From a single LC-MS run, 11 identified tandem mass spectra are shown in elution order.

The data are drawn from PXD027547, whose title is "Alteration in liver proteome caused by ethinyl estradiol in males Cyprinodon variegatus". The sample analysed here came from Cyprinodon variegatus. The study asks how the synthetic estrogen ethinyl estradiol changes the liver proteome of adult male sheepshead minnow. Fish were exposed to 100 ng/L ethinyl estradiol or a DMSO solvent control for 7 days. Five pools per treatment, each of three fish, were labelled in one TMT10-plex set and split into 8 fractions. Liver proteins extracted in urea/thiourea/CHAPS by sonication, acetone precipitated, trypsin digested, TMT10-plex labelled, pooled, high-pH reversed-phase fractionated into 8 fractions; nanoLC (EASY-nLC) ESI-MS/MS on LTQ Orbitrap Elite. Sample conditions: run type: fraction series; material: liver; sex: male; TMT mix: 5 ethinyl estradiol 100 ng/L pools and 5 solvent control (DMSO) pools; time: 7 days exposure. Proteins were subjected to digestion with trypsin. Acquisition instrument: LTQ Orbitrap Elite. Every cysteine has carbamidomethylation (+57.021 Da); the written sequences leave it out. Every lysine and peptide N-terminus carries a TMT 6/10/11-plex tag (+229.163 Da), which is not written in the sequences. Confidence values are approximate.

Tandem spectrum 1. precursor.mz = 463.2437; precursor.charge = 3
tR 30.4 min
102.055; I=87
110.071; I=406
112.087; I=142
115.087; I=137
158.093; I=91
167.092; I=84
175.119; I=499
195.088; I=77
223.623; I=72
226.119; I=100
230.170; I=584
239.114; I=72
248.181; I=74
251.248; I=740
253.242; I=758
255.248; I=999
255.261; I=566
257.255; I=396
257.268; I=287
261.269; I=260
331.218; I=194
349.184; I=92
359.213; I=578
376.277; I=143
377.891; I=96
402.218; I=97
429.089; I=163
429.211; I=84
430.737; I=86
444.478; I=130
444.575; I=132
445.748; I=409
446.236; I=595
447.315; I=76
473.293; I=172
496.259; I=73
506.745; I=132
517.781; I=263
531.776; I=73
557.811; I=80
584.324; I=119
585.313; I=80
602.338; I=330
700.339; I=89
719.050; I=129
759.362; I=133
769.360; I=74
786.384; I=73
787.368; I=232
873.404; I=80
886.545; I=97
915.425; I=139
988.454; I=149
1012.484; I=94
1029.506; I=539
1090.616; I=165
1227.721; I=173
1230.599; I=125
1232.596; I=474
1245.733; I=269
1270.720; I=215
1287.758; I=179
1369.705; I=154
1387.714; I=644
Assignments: y1 +R = 175.119; y3 +SS = 349.184; y4 +P = 446.236; y4++ = 223.623; y5 +R = 602.338; y9 = 1029.506; b1 +E = 359.213; b3 +PQ = 584.324; b5 +SD = 786.384; y1-NH3 = 158.093; y4-NH3 = 429.211; y5-NH3 = 585.313; y6-NH3 = 700.339; y7-NH3 = 787.368; y8-NH3 = 915.425; y9-NH3 = 1012.484; y9-NH3++ = 506.745; b5-NH3 = 769.360; a1 = 331.218; precursor = 1387.714; E immonium = 102.055; R-NH3 immonium = 112.087; tag ion = 230.170
Assignment: EPQSDRPSSR, 0.99
PTMs: only the fixed ones
Elemental formula: C53[13C]4H95N18[15N]O21
Calculated monoisotopic mass: 1386.7054 Da
Bonds covered: 6 of 9
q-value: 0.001
Precursor neutral mass: 1386.709 Da
Stretches of unproven order: P2-Q3, S4-D5

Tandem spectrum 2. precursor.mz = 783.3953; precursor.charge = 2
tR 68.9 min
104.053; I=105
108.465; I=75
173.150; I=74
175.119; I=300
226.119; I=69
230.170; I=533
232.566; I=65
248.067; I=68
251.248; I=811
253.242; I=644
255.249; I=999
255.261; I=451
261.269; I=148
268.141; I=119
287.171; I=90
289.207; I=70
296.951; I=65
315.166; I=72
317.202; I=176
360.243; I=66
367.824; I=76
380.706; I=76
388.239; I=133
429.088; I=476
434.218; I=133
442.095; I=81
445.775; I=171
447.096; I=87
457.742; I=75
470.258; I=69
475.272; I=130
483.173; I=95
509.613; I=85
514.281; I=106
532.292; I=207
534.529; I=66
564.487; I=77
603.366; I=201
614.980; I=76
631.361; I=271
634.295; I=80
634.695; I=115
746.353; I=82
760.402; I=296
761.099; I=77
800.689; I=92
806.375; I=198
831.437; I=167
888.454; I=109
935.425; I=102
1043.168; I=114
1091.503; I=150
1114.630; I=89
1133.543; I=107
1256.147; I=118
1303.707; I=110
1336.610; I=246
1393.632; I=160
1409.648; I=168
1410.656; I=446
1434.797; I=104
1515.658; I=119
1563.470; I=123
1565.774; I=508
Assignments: y1 +R = 175.119; y3 +MQ = 434.218; y5 +AE = 634.295; y7 +AT = 806.375; y8 +E = 935.425; b1 +S = 317.202; b2 +A = 388.239; b3 +S = 475.272; b4 +G = 532.292; b5 +V = 631.361; b6 +E = 760.402; b7 +A = 831.437; b4-H2O = 514.281; a1 = 289.207; a2 = 360.243; a5 = 603.366; precursor = 1565.774; internal-ASGV = 315.166; M immonium = 104.053; tag ion = 230.170
Assignment: SASGVEATAEMQR, 0.99
PTMs: only the fixed ones
Elemental formula: C60[13C]4H109N18[15N]O24S
Calculated monoisotopic mass: 1564.7718 Da
Bonds covered: 10 of 12
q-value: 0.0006
Protein's organism: Cyprinodon variegatus
Precursor neutral mass: 1564.776 Da
Stretches of unproven order: A9-E10, M11-Q12

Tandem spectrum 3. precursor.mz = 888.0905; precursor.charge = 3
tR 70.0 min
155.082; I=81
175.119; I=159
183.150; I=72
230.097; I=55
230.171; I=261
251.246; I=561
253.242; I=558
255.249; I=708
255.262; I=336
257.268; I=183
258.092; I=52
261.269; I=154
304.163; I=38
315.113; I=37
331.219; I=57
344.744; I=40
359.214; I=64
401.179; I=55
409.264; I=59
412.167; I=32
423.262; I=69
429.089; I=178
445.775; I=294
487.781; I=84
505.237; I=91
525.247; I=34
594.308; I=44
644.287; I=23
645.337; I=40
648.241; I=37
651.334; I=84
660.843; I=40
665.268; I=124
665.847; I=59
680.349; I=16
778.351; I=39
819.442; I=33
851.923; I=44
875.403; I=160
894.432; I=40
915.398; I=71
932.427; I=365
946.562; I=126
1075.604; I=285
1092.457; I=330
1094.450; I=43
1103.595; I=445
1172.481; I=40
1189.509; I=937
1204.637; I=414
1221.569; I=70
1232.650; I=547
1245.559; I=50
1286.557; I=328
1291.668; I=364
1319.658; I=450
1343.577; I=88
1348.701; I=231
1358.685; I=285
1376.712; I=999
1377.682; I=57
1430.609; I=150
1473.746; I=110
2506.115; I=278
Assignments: y1 +R = 175.119; y2 +E = 304.163; y4 +SN = 505.237; y5 +C = 665.268; y6 +I = 778.351; y7 +P = 875.403; y8 +G = 932.427; y9 +C = 1092.457; y10 +P = 1189.509; y11 +P = 1286.557; y12 +G = 1343.577; y13 +S = 1430.609; b1 +E = 359.214; b3++ +KE = 423.262; b4++ +E = 487.781; b5 +E = 1103.595; b6 +E = 1232.650; b7 +S = 1319.658; b8 +G = 1376.712; b9 +P = 1473.746; b12++ +PCG = 894.432; y3-NH3 = 401.179; y5-NH3 = 648.241; y8-NH3 = 915.398; y10-NH3 = 1172.481; b7-H2O++ = 651.334; b8-H2O = 1358.685; b8-NH3++ = 680.349; a1 = 331.219; a5 = 1075.604; a8 = 1348.701; internal-GP = 155.082; internal-PC-CO = 230.097; internal-PC = 258.092; internal-PCG = 315.113; internal-GPPC = 412.167; internal-PCGPI = 525.247; tag ion = 230.171
Assignment: EKEEEESGPPCGPICSNER, 0.99
PTMs: only the fixed ones
Elemental formula: C103[13C]8H178N28[15N]2O41S2
Calculated monoisotopic mass: 2661.2416 Da
Bonds covered: 16 of 18
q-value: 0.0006
Protein's organism: Cyprinodon variegatus
Precursor neutral mass: 2661.250 Da
Stretches of unproven order: K2-E3, S16-N17

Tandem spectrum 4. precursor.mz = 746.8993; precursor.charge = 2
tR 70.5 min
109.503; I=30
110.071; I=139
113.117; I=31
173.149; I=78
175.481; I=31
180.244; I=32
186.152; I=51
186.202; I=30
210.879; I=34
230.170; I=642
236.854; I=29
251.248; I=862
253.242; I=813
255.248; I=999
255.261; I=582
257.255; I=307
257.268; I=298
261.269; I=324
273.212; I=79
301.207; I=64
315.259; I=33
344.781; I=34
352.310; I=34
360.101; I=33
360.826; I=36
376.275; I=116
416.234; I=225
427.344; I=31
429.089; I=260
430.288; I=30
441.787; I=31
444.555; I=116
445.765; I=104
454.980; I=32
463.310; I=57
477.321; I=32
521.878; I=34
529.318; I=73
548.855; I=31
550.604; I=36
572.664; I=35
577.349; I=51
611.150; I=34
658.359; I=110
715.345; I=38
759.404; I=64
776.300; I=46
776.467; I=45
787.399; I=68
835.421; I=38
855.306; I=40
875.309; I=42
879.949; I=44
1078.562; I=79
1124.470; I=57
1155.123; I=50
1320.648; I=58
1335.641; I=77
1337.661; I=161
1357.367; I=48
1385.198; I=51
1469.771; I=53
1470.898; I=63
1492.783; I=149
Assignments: y1 +K = 376.275; y2 +S = 463.310; y3 +N = 577.349; b1 +A = 301.207; b2 +D = 416.234; b3 +L = 529.318; b4 +E = 658.359; b5 +E = 787.399; a1 = 273.212; a5 = 759.404; precursor = 1492.783; tag ion = 230.170
Assignment: ADLEEENSK, 0.90
PTMs: only the fixed ones
Elemental formula: C57[13C]8H107N13[15N]2O24
Calculated monoisotopic mass: 1491.7822 Da
Bonds covered: 8 of 8
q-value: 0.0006
Protein's organism: Cyprinodon variegatus
Precursor neutral mass: 1491.784 Da
Stretches of unproven order: none

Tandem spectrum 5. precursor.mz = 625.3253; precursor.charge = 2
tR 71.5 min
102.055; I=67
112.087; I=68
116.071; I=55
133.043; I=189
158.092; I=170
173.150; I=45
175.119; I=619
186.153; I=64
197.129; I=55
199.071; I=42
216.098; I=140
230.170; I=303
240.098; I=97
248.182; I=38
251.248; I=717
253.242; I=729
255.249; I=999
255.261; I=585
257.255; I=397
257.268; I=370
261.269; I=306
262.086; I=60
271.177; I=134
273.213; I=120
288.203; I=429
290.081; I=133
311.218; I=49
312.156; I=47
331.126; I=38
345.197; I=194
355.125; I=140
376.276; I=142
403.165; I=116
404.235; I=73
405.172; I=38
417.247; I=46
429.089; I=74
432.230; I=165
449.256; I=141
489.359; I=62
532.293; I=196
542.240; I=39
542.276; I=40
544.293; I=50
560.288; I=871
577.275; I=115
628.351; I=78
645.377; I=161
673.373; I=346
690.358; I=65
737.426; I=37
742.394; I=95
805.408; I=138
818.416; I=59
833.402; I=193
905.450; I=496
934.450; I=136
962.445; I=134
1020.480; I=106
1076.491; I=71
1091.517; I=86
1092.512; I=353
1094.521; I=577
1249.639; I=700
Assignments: y1 +R = 175.119; y2 +L = 288.203; y3 +E = 417.247; y4 +C = 577.275; y5 +I = 690.358; y6 +Q = 818.416; y7 +S = 905.450; b1 +D = 345.197; b2 +S = 432.230; b3 +Q = 560.288; b4 +I = 673.373; b5 +C = 833.402; b6 +E = 962.445; y1-NH3 = 158.092; y2-NH3 = 271.177; b3-H2O = 542.276; a2 = 404.235; a3 = 532.293; a4 = 645.377; a5 = 805.408; a6 = 934.450; precursor = 1249.639; internal-ICE = 403.165; E immonium = 102.055; R-NH3 immonium = 112.087; C(cam) immonium = 133.043; tag ion = 230.170
Assignment: DSQICELR, 0.99
PTMs: only the fixed ones
Elemental formula: C48[13C]4H89N14[15N]O18S
Calculated monoisotopic mass: 1248.6335 Da
Bonds covered: 7 of 7
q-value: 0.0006
Protein's organism: Cyprinodon variegatus
Precursor neutral mass: 1248.636 Da
Stretches of unproven order: none

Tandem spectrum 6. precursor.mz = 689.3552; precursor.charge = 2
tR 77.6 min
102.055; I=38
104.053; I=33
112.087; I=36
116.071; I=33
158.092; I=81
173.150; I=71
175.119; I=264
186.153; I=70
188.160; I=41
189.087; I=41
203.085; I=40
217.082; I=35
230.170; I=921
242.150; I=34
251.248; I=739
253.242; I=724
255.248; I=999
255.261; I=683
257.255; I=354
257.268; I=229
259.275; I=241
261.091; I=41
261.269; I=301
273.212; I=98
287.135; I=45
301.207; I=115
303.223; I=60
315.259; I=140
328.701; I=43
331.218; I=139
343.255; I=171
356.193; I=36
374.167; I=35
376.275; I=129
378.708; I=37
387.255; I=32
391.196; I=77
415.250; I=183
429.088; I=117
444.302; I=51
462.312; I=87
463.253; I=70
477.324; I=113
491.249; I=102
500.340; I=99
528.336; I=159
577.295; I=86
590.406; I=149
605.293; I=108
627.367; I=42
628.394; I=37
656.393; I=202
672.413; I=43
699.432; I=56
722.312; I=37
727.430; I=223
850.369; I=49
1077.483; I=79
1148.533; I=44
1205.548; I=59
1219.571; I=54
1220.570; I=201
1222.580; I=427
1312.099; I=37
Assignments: y1 +R = 175.119; y3 +SE = 391.196; y6 +AME = 722.312; y7 +Q = 850.369; b1 +A = 301.207; b2 +N = 415.250; b3 +L = 528.336; b4 +Q = 656.393; b5 +A = 727.430; y1-NH3 = 158.092; y2-NH3 = 287.135; y3-NH3 = 374.167; a1 = 273.212; a2 = 387.255; a3 = 500.340; a4 = 628.394; a5 = 699.432; E immonium = 102.055; M immonium = 104.053; R-NH3 immonium = 112.087; tag ion = 230.170
Assignment: ANLQAMESER, 0.99
PTMs: only the fixed ones
Elemental formula: C53[13C]4H97N16[15N]O20S
Calculated monoisotopic mass: 1376.6921 Da
Bonds covered: 7 of 9
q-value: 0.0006
Protein's organism: Cyprinodon variegatus
Precursor neutral mass: 1376.696 Da
Stretches of unproven order: M6-E7, S8-E9

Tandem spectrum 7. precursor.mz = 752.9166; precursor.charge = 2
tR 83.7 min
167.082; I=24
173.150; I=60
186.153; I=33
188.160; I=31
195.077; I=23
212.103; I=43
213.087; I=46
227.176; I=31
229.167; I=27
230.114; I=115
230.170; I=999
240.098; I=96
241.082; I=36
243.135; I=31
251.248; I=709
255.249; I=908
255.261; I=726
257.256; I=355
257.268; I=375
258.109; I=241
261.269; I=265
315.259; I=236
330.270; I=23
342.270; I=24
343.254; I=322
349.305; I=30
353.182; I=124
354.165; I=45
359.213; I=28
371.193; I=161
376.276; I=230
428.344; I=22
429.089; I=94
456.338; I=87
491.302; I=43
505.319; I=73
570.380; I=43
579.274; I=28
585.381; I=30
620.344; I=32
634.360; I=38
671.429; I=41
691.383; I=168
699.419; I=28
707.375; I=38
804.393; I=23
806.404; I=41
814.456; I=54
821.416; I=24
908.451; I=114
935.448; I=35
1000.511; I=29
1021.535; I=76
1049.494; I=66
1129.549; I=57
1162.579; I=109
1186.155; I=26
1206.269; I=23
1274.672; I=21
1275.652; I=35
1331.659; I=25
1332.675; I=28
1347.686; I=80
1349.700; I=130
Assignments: y1 +K = 376.276; y2 +E = 505.319; y3 +E = 634.360; y4 +G = 691.383; y5 +D = 806.404; y6 +E = 935.448; y7 +N = 1049.494; y8 +I = 1162.579; b1 +I = 343.254; b2 +I = 456.338; b3 +N = 570.380; b4 +E = 699.419; b5 +D = 814.456; b7 +GE = 1000.511; b8 +E = 1129.549; a1 = 315.259; a2 = 428.344; a4 = 671.429; tag ion = 230.170
Assignment: IINEDGEEK, 0.99
PTMs: only the fixed ones
Elemental formula: C59[13C]8H111N13[15N]2O23
Calculated monoisotopic mass: 1503.8186 Da
Bonds covered: 8 of 8
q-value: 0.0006
Protein's organism: Cyprinodon variegatus
Precursor neutral mass: 1503.819 Da
Stretches of unproven order: none

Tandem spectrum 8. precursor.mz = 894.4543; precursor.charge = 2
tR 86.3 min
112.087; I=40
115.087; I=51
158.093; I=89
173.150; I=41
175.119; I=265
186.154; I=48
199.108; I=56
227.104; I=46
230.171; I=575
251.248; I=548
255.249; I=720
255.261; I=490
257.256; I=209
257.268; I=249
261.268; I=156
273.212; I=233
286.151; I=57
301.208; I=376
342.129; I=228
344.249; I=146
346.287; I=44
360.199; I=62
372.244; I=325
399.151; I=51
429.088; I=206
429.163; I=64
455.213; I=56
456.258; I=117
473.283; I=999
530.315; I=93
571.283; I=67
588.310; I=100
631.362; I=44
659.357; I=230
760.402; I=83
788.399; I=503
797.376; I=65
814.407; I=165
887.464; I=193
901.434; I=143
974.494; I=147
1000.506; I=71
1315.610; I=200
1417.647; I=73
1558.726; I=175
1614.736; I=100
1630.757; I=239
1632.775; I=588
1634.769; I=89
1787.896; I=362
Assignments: y1 +R = 175.119; y4 +GGA = 360.199; y6 +DL = 588.310; y8 +PE = 814.407; y9 +S = 901.434; y10 +V = 1000.506; b1 +A = 301.208; b2 +A = 372.244; b4 +TG = 530.315; b5 +E = 659.357; b6 +E = 788.399; b7 +V = 887.464; b8 +S = 974.494; b11 +PED = 1315.610; y1-NH3 = 158.093; y3-NH3 = 286.151; y5-NH3 = 456.258; y6-NH3 = 571.283; y8-NH3 = 797.376; a1 = 273.212; a2 = 344.249; a5 = 631.362; a6 = 760.402; precursor = 1787.896; internal-PE-CO = 199.108; internal-PE = 227.104; internal-PED = 342.129; internal-SPED = 429.163; internal-PEDL = 455.213; R-NH3 immonium = 112.087; tag ion = 230.171
Assignment: AATGEEVSPEDLGGAR, 0.99
PTMs: only the fixed ones
Elemental formula: C71[13C]4H123N20[15N]O29
Calculated monoisotopic mass: 1786.8900 Da
Bonds covered: 11 of 15
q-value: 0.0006
Protein's organism: Cyprinodon variegatus
Precursor neutral mass: 1786.894 Da
Stretches of unproven order: T3-G4, P9-E10, G13-A15

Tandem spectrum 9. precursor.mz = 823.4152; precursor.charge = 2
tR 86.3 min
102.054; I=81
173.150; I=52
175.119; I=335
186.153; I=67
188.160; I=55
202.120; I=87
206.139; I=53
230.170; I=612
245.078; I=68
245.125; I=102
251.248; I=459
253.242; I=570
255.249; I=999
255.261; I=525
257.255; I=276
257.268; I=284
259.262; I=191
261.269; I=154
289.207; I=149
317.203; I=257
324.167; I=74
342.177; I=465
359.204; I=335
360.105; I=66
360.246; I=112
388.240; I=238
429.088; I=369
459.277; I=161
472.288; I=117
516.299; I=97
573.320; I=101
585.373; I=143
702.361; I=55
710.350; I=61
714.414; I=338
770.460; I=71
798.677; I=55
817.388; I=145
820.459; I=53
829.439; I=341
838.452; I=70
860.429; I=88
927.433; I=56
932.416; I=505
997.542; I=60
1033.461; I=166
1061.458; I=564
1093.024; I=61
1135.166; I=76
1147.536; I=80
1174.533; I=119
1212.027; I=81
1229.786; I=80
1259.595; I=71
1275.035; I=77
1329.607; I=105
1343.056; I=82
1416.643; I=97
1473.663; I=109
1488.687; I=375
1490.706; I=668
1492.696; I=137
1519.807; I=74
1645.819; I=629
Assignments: y1 +R = 175.119; y3 +PS = 359.204; y4 +L = 472.288; y5 +L = 585.373; y6 +E = 714.414; y7 +D = 829.439; b1 +S = 317.203; b2 +A = 388.240; b3 +A = 459.277; b4 +G = 516.299; b5 +G = 573.320; b6 +E = 702.361; b7 +D = 817.388; b8 +D = 932.416; b9 +E = 1061.458; b10 +L = 1174.533; y2-NH3 = 245.125; y3-NH3 = 342.177; y8-NH3 = 927.433; a1 = 289.207; a2 = 360.246; a9 = 1033.461; precursor = 1645.819; internal-EDD = 360.105; E immonium = 102.054; tag ion = 230.170
Assignment: SAAGGEDDELLPSR, 0.99
PTMs: only the fixed ones
Elemental formula: C65[13C]4H113N18[15N]O27
Calculated monoisotopic mass: 1644.8158 Da
Bonds covered: 12 of 13
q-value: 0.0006
Protein's organism: Cyprinodon variegatus
Precursor neutral mass: 1644.816 Da
Stretches of unproven order: P12-S13

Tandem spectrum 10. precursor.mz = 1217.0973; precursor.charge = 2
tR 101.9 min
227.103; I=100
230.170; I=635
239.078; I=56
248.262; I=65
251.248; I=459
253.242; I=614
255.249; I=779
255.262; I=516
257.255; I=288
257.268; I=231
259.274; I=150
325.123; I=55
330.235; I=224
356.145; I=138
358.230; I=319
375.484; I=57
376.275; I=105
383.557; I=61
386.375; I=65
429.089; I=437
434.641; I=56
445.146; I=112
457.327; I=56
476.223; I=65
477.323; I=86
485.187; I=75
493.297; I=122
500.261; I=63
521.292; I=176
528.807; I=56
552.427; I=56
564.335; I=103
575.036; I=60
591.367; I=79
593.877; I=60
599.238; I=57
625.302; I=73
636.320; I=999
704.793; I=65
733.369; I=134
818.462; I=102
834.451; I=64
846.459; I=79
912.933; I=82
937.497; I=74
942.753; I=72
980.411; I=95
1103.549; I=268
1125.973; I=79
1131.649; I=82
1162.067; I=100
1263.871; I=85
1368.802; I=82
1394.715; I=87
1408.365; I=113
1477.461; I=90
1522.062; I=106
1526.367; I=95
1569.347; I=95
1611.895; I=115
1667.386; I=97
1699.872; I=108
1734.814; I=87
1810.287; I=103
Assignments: y1 +K = 376.275; y2 +T = 477.323; y3 +N = 591.367; y5 +NE = 834.451; y8 +PGD = 1103.549; b1 +Q = 358.230; b2 +Y = 521.292; b3 +D = 636.320; b4 +P = 733.369; b5 +L = 846.459; a1 = 330.235; a2 = 493.297; a5 = 818.462; internal-PEE = 356.145; internal-PEEE = 485.187; tag ion = 230.170
Assignment: QYDPLPEEEPGDNENTK, 0.99
PTMs: only the fixed ones
Elemental formula: C99[13C]8H163N23[15N]2O39
Calculated monoisotopic mass: 2432.1749 Da
Bonds covered: 10 of 16
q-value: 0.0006
Precursor neutral mass: 2432.180 Da
Stretches of unproven order: P6-E9, P10-D12, N13-E14

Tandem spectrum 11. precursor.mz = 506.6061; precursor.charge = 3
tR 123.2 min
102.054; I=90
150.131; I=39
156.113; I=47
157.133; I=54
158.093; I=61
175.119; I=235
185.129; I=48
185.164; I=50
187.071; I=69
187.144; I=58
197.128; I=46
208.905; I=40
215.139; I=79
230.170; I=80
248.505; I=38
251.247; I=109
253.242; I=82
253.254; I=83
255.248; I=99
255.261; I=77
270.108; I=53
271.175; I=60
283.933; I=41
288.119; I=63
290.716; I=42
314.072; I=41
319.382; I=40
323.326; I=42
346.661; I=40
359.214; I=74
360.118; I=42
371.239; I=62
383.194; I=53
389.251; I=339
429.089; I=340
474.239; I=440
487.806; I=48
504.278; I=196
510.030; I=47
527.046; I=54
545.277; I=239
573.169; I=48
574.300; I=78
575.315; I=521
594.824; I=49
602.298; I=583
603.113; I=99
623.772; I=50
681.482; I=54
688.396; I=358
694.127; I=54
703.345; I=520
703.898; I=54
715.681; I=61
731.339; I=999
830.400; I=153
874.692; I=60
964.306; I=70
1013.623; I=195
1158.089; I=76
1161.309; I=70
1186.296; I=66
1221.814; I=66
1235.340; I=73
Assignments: y1 +R = 175.119; y3 +TL = 389.251; y4 +D = 504.278; y5 +A = 575.315; y6 +L = 688.396; b1 +E = 359.214; b2 +D = 474.239; b3 +A = 545.277; b4 +G = 602.298; b5 +E = 731.339; y1-NH3 = 158.093; y2-NH3 = 271.175; y3-H2O = 371.239; a4 = 574.300; a5 = 703.345; internal-LA-CO = 157.133; internal-LA = 185.129; internal-DA = 187.071; internal-TL-CO = 187.144; internal-TL-H2O = 197.128; internal-TL = 215.139; internal-ADT-H2O = 270.108; internal-ADT = 288.119; E immonium = 102.054; tag ion = 230.170
Assignment: EDAGEVLADTLR, 0.99
PTMs: only the fixed ones
Elemental formula: C61[13C]4H109N16[15N]O24
Calculated monoisotopic mass: 1516.7936 Da
Bonds covered: 10 of 11
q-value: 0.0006
Protein's organism: Cyprinodon variegatus
Precursor neutral mass: 1516.796 Da
Stretches of unproven order: T10-L11